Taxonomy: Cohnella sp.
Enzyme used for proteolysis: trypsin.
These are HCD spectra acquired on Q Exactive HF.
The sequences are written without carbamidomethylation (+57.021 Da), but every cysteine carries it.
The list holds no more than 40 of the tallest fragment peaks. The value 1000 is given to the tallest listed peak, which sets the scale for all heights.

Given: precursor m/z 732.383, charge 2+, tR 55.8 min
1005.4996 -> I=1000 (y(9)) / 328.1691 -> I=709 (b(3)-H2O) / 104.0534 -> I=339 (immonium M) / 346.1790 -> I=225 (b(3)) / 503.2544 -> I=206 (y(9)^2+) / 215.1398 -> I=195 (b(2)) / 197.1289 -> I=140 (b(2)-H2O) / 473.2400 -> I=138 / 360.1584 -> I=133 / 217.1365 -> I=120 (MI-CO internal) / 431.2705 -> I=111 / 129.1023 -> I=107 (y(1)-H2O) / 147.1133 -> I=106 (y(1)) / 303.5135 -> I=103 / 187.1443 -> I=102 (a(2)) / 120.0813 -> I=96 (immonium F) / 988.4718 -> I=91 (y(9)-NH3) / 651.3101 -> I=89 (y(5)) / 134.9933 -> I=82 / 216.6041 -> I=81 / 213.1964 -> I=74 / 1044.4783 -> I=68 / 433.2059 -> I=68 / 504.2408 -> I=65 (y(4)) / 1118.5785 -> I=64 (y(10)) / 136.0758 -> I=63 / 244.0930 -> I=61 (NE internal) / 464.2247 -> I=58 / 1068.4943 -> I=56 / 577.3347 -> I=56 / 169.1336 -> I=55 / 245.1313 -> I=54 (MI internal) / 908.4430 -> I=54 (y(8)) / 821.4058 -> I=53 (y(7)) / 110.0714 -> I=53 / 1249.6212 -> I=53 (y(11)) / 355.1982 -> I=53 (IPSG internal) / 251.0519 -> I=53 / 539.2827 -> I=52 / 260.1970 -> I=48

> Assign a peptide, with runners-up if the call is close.
LTMIPSGIFNENK
Probability: 99%
Other contenders: none close

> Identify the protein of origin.
Adenylosuccinate synthetase (purA, A0ABT6TRT8, Cohnella hashimotonis), residues 52 to 64.

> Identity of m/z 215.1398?
m/z 215.1398 corresponds to b(2), i.e. the first 2 residues (LT), charge 1+.